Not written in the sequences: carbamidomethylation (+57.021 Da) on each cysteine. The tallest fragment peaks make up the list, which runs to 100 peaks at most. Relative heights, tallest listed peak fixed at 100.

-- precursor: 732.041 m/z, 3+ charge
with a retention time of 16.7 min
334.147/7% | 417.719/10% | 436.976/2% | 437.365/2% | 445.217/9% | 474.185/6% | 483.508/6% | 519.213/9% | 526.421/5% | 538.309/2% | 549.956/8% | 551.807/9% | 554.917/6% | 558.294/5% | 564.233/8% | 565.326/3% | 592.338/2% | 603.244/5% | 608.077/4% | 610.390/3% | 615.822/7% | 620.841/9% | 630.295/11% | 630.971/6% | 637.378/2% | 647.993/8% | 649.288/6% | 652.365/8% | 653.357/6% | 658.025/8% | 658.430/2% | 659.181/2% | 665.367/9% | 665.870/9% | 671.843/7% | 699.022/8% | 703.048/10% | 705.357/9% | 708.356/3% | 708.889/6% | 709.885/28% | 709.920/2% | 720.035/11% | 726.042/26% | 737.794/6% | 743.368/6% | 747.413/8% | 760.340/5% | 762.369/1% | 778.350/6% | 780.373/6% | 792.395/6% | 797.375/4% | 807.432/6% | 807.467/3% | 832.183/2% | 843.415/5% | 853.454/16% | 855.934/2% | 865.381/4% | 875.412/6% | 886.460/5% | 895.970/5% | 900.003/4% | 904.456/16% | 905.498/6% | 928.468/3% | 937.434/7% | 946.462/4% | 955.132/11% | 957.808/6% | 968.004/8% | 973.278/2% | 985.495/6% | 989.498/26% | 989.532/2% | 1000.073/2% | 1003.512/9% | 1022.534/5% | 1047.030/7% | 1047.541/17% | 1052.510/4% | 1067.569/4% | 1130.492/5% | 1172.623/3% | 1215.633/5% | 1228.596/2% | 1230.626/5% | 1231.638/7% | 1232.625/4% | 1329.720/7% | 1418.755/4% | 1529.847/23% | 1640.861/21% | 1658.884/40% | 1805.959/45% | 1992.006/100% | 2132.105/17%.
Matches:
- TTGEFEISVQLHSEVFATAK, probability 99%
Modified residues: none
Elemental formula: C98H152N24O33
Monoisotopic mass: 2193.0954 Da
Share of listed intensity explained: 47%
Bond coverage: 12 of 19
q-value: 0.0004
Measured neutral mass: 2193.101 Da
Residues whose order the peaks leave open: S13-K20
Peak annotations: y8-H2O 2+ = 417.719; y10 2+ = 551.807; y11 2+ = 615.822; y12 2+ = 665.367; y12 2+ iso1 = 665.870; b12 2+ = 671.843; y13 2+ = 708.889; p-H2O 3+ = 726.042; y7-H2O = 747.413; b7-H2O = 760.340; b7 = 778.350; b8 = 865.381; b9-H2O = 946.462; y17 2+ = 968.004; y9 = 989.498; y19 2+ = 1047.030; y11 = 1230.626; y11 iso1 = 1231.638; y12 = 1329.720; y14 = 1529.847; y15-H2O = 1640.861; y15 = 1658.884; y16 = 1805.959; y18 = 1992.006

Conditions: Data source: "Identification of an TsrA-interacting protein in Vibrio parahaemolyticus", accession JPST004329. The sample: organism: Vibrio parahaemolyticus; strain: RIMD2210633. The proteins underwent trypsin digestion.